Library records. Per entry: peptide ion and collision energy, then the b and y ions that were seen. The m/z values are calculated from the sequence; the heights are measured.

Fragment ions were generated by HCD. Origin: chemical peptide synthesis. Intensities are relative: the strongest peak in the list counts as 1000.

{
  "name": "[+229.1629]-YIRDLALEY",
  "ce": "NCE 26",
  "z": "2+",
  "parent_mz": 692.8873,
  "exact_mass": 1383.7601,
  "peakList": [[182.081,50,"y(1)"],[311.124,40,"y(2)"],[389.226,200,"b(4)^2+"],[393.234,40,"b(1)"],[424.208,20,"y(3)"],[445.768,40,"b(5)^2+"],[481.287,80,"b(6)^2+"],[506.318,10,"b(2)"],[537.829,210,"b(7)^2+"],[602.350,1000,"b(8)^2+"],[608.329,30,"y(5)"],[662.419,10,"b(3)"],[777.446,80,"b(4)"],[961.567,50,"b(6)"],[992.541,50,"y(8)"],[1074.651,110,"b(7)"]]
}

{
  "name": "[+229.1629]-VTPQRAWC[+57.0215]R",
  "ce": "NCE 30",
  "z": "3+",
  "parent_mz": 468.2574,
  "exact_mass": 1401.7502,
  "peakList": [[175.119,1000,"y(1)"],[296.637,50,"y(4)^2+"],[329.239,400,"b(1)"],[335.150,250,"y(2)"],[374.687,50,"y(5)^2+"],[406.253,700,"b(5)^2+"],[441.772,250,"b(6)^2+"],[487.243,250,"y(7)^2+"],[521.229,550,"y(3)"],[534.811,650,"b(7)^2+"],[537.767,400,"y(8)^2+"],[592.266,850,"y(4)"],[614.827,700,"b(8)^2+"],[655.398,150,"b(4)"]]
}

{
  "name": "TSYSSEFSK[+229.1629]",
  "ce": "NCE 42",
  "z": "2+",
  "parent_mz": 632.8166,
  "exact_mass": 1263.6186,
  "peakList": [[189.087,270,"b(2)"],[352.150,20,"b(3)"],[376.276,700,"y(1)"],[463.308,1000,"y(2)"],[610.376,760,"y(3)"],[739.419,240,"y(4)"],[826.451,320,"y(5)"],[913.483,280,"y(6)"],[1076.546,40,"y(7)"]]
}

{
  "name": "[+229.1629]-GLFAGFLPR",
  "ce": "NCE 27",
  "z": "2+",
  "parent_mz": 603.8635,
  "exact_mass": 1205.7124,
  "peakList": [[175.119,475,"y(1)"],[272.172,600,"y(2)"],[287.192,375,"b(1)"],[385.256,175,"y(3)"],[400.276,600,"b(2)"],[547.344,300,"b(3)"],[589.346,275,"y(5)"],[618.381,250,"b(4)"],[660.383,275,"y(6)"],[675.403,225,"b(5)"],[807.451,425,"y(7)"],[822.471,625,"b(6)"],[920.535,125,"y(8)"],[935.555,1000,"b(7)"]]
}

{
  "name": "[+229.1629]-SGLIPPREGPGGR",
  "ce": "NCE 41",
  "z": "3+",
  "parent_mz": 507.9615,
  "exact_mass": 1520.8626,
  "peakList": [[175.119,220,"y(1)"],[232.140,10,"y(2)"],[317.202,60,"b(1)"],[374.224,320,"b(2)"],[386.215,60,"y(4)"],[413.220,30,"y(8)^2+"],[443.236,250,"y(5)"],[461.746,230,"y(9)^2+"],[475.803,40,"b(7)^2+"],[487.308,1000,"b(3)"],[518.288,30,"y(10)^2+"],[540.324,20,"b(8)^2+"],[568.835,40,"b(9)^2+"],[572.279,140,"y(6)"],[600.392,410,"b(4)"],[603.341,60,"y(12)^2+"],[645.872,20,"b(11)^2+"],[674.383,50,"b(12)^2+"],[825.433,20,"y(8)"],[922.485,60,"y(9)"]]
}

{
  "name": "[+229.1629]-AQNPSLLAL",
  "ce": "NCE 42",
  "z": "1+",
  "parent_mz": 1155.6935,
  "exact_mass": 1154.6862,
  "peakList": [[132.102,10,"y(1)"],[203.139,10,"y(2)"],[301.207,1000,"b(1)"],[429.266,900,"b(2)"],[543.309,740,"b(3)"],[640.362,160,"b(4)"],[727.394,310,"b(5)"],[840.478,70,"b(6)"],[953.562,10,"b(7)"]]
}

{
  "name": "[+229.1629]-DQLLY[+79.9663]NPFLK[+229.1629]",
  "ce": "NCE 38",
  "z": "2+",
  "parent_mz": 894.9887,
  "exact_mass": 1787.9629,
  "peakList": [[345.197,730,"b(1)"],[376.276,1000,"y(1)"],[473.256,710,"b(2)"],[489.360,490,"y(2)"],[586.340,680,"b(3)"],[636.428,90,"y(3)"],[699.424,550,"b(4)"],[733.481,730,"y(4)"],[847.524,240,"y(5)"],[942.453,200,"b(5)"],[1056.496,300,"b(6)"],[1090.554,60,"y(6)"],[1153.549,30,"b(7)"],[1203.638,80,"y(7)"],[1300.618,60,"b(8)"],[1316.722,40,"y(8)"],[1413.702,30,"b(9)"],[1444.780,10,"y(9)"]]
}

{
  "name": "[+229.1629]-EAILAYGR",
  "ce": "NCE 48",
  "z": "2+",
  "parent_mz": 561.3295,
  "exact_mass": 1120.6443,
  "peakList": [[175.119,660,"y(1)"],[232.140,160,"y(2)"],[359.213,730,"b(1)"],[395.204,110,"y(3)"],[430.250,1000,"b(2)"],[466.241,100,"y(4)"],[543.334,810,"b(3)"],[579.325,80,"y(5)"],[656.418,310,"b(4)"],[692.409,20,"y(6)"],[727.455,70,"b(5)"],[763.446,80,"y(7)"]]
}

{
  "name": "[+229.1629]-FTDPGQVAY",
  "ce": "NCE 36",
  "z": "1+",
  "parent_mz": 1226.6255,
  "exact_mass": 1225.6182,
  "peakList": [[377.239,180,"b(1)"],[478.286,120,"b(2)"],[593.313,1000,"b(3)"],[634.320,10,"y(6)"],[690.366,20,"b(4)"],[747.387,80,"b(5)"],[875.446,180,"b(6)"],[974.514,40,"b(7)"],[1045.552,10,"b(8)"]]
}

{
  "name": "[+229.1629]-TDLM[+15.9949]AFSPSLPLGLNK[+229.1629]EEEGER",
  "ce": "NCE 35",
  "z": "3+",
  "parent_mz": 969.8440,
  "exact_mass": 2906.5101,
  "peakList": [[175.119,344,"y(1)"],[331.218,156,"b(1)"],[361.183,344,"y(3)"],[446.245,906,"b(2)"],[490.226,219,"y(4)"],[553.288,62,"y(7)^2+"],[559.329,375,"b(3)"],[610.309,62,"y(8)^2+"],[619.268,156,"y(5)"],[666.852,62,"y(9)^2+"],[695.362,219,"y(10)^2+"],[706.364,250,"b(4)"],[748.311,94,"y(6)"],[777.401,344,"b(5)"],[800.431,1000,"y(12)^2+"],[856.973,156,"y(13)^2+"],[900.489,62,"y(14)^2+"],[924.470,250,"b(6)"],[992.531,219,"y(16)^2+"],[1011.502,344,"b(7)"],[1066.065,125,"y(17)^2+"],[1101.584,156,"y(18)^2+"],[1105.569,62,"y(7)"],[1195.587,94,"b(9)"],[1219.612,125,"y(8)"],[1231.644,31,"y(20)^2+"],[1308.671,125,"b(10)"],[1332.696,62,"y(9)"],[1367.207,31,"b(21)^2+"],[1389.717,250,"y(10)"],[1502.801,94,"y(11)"],[1599.854,656,"y(12)"],[1897.023,94,"y(15)"]]
}

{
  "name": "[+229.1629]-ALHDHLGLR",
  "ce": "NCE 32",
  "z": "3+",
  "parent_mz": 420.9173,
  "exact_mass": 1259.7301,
  "peakList": [[175.119,428,"y(1)"],[276.179,275,"b(3)^2+"],[288.203,41,"y(2)"],[298.187,541,"y(5)^2+"],[301.207,326,"b(1)"],[333.692,428,"b(4)^2+"],[345.224,847,"y(3)"],[355.701,163,"y(6)^2+"],[402.222,551,"b(5)^2+"],[414.291,888,"b(2)"],[424.230,112,"y(7)^2+"],[458.309,1000,"y(4)"],[458.764,82,"b(6)^2+"],[480.772,41,"y(8)^2+"],[487.274,112,"b(7)^2+"],[551.350,235,"b(3)"],[595.367,541,"y(5)"],[666.377,806,"b(4)"],[710.394,255,"y(6)"],[803.436,31,"b(5)"],[847.453,41,"y(7)"]]
}

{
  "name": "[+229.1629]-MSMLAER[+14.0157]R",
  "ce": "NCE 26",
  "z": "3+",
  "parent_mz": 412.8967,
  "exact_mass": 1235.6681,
  "peakList": [[173.121,1000,"y(2)^2+"],[175.119,480,"y(1)"],[273.161,60,"y(4)^2+"],[329.703,30,"y(5)^2+"],[345.236,70,"y(2)"],[361.211,60,"b(1)"],[395.224,170,"y(6)^2+"],[438.740,100,"y(7)^2+"],[448.243,420,"b(2)"],[474.278,40,"y(3)"],[531.786,200,"b(7)^2+"],[545.315,110,"y(4)"],[579.283,510,"b(3)"],[692.367,170,"b(4)"],[763.404,60,"b(5)"],[892.447,180,"b(6)"]]
}

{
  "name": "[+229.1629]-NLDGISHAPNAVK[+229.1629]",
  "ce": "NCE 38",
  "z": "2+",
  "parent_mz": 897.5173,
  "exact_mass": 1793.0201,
  "peakList": [[344.213,330,"b(1)"],[376.276,560,"y(1)"],[457.297,130,"b(2)"],[475.344,190,"y(2)"],[483.764,80,"b(7)^2+"],[546.381,160,"y(3)"],[572.324,650,"b(3)"],[629.346,270,"b(4)"],[660.424,70,"y(4)"],[742.430,330,"b(5)"],[757.477,1000,"y(5)"],[828.514,320,"y(6)"],[829.462,300,"b(6)"],[965.573,120,"y(7)"],[966.521,390,"b(7)"],[1037.558,250,"b(8)"],[1052.605,90,"y(8)"],[1222.711,60,"y(10)"],[1319.691,60,"b(11)"]]
}